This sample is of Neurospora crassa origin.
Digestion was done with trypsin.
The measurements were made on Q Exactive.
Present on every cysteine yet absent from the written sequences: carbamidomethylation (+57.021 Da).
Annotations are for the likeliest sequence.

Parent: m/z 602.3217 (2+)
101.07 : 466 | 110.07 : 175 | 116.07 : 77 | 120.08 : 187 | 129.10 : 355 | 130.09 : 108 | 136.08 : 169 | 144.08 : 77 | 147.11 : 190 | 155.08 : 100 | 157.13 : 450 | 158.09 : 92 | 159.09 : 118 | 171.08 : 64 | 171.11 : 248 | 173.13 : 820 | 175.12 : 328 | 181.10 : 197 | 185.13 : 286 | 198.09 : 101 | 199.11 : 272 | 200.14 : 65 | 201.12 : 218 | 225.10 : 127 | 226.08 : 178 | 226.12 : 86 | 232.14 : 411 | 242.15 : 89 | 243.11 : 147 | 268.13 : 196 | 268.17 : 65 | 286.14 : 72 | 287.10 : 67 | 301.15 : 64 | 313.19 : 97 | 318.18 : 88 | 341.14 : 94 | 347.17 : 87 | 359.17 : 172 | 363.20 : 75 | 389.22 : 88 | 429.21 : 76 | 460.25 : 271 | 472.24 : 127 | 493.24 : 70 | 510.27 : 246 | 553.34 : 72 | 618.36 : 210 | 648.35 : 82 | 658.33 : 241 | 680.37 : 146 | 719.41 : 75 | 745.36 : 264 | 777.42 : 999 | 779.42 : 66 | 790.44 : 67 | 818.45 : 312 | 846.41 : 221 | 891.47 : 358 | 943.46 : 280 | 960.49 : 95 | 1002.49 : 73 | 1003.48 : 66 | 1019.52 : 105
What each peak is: 175.12 y1, 363.20 y3, 510.27 y4, 680.37 y6, 777.42 y7, 389.22 y7(2+), 891.47 y8, 1019.52 y9, 185.13 b2, 313.19 b3, 158.09 y1-NH3, 493.24 y4-NH3, 1002.49 y9-NH3, 157.13 a2, 268.17 internal-PGI, 101.07 Imm-Q, 120.08 Imm-F
Best hit: ALQNPGIFTSR (0.90)
PTMs: none
Molecular formula: C53H86N16O16
Matched intensity: 35%
Bonds covered: 7 of 10
Taxon: Neurospora crassa
Residues whose order the peaks leave open: A1-L2, G6-I7, T9-S10